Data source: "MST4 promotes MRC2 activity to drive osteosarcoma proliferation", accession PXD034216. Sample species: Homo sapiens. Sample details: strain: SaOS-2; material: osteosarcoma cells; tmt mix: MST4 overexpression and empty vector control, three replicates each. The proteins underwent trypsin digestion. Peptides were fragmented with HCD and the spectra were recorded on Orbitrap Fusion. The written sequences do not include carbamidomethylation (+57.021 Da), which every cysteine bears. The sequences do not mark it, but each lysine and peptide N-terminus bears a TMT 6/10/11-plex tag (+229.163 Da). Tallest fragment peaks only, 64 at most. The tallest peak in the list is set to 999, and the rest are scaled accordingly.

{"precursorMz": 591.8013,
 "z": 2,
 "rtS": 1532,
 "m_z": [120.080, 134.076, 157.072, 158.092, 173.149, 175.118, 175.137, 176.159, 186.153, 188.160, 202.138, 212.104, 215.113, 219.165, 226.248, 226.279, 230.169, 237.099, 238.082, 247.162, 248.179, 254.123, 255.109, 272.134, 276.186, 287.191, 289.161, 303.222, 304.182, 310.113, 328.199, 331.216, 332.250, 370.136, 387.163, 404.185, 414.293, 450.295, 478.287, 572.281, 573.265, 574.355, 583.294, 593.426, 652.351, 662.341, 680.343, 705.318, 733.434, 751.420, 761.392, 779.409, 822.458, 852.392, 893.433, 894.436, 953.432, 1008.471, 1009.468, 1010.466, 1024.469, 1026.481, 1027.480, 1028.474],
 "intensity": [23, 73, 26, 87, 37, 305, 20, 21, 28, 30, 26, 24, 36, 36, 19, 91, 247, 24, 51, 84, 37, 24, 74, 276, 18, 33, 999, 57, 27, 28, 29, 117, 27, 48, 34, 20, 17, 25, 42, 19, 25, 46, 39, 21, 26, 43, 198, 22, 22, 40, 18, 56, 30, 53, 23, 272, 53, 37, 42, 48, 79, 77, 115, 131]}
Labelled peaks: y1+ (175.118) | y2+ (289.161) | y3+ (404.185) | y6+ (705.318) | y7+ (852.392) | b1+ (331.216) | b2+ (478.287) | b4+ (680.343) | b5+ (779.409) | b6+ (894.436) | b7+ (1008.471) | y1-NH3+ (158.092) | y2-NH3+ (272.134) | y3-NH3+ (387.163) | y5-H2O+ (572.281) | y5-NH3+ (573.265) | b4-H2O+ (662.341) | b5-H2O+ (761.392) | a1+ (303.222) | a2+ (450.295) | a4+ (652.351) | a5+ (751.420) | parent-NH3++ (583.294) | imm F (120.080) | intact tag (230.169) | b7+ M+1 (1009.468) | b7+ M+2 (1010.466)
Shortlist:
- TFDSVDNR, very high
Elemental formula: C47[13C]4H80N13[15N]O18 | Precursor error: +0.1 ppm | Intensity explained: 67% | Cleavages seen: 6 of 7 | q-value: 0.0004 | From protein: Protein capicua homolog (CIC, Q96RK0) | Position in protein: 2250-2257 | Residues whose order the peaks leave open: D3-S4